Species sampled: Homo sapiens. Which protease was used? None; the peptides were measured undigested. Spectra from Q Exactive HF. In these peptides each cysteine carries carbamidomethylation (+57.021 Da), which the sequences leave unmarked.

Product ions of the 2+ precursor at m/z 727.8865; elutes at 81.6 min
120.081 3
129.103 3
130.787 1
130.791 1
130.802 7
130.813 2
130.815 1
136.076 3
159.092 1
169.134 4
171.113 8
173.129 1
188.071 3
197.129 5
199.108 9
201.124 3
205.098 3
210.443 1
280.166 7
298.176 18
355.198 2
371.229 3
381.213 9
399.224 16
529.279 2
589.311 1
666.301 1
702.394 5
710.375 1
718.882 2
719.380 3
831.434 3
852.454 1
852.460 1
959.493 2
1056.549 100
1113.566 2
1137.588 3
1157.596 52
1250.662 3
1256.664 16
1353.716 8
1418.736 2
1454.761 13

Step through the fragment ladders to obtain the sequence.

The precursor m/z of 727.8865 at charge 2+ translates to a neutral mass of 1453.758 Da.

y fragments, read from the C-terminus, starting with one water and one proton (19.018):
y1 205.098: +186.080 = W
y? 589.311: +384.213 = a gap, left open
y? 702.394: +113.083 = L/I
y? 831.434: +129.040 = E
y? 959.493: +128.059 = Q
y? 1056.549: +97.056 = P
y? 1157.596: +101.047 = T
y? 1256.664: +99.068 = V
y? 1353.716: +97.052 = P
MH+ minus the last y ion: 101.05 = T

From the N-terminus, the b series, with one proton (1.007) as its origin:
b2 199.108: +198.101 = possibly P + T
b3 298.176: +99.068 = V
b4 399.224: +101.048 = T
b? 1137.588: +738.364 = a gap, left open
Gap between the last b ion and the whole peptide (MH+, less water): 299.17 = possibly L/I + W

Given the precursor mass, the b ion at 1137.588 and the y ion at 589.311 break bonds that are 271.13 apart: possibly D + R
Given the precursor mass, the b ion at 1137.588 and the y ion at 205.098 break bonds that are 113.09 apart: L/I

Partial sequence: TPVTPQEL<gap 271.13>LW. I and L are not distinguished.

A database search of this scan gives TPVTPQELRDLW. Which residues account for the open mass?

The gap of 271.13 is RD, calculated 271.128.
Total: 1453.757 Da calculated, 1453.758 Da from the precursor.

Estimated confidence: 99%
Explained peaks:
- 159.092: W immonium
- 169.134: internal-PV-CO
- 171.113: a2
- 173.129: internal-VT-CO
- 197.129: internal-PV
- 199.108: b2
- 201.124: internal-VT
- 205.098: y1
- 280.166: b3-H2O
- 298.176: b3
- 371.229: a4
- 381.213: b4-H2O
- 399.224: b4
- 589.311: y4
- 702.394: y5
- 718.882: precursor-H2O++
- 719.380: precursor-H2O++ iso1
- 831.434: y6
- 959.493: y7
- 1056.549: y8
- 1137.588: b10
- 1157.596: y9
- 1256.664: y10
- 1353.716: y11
- 1454.761: precursor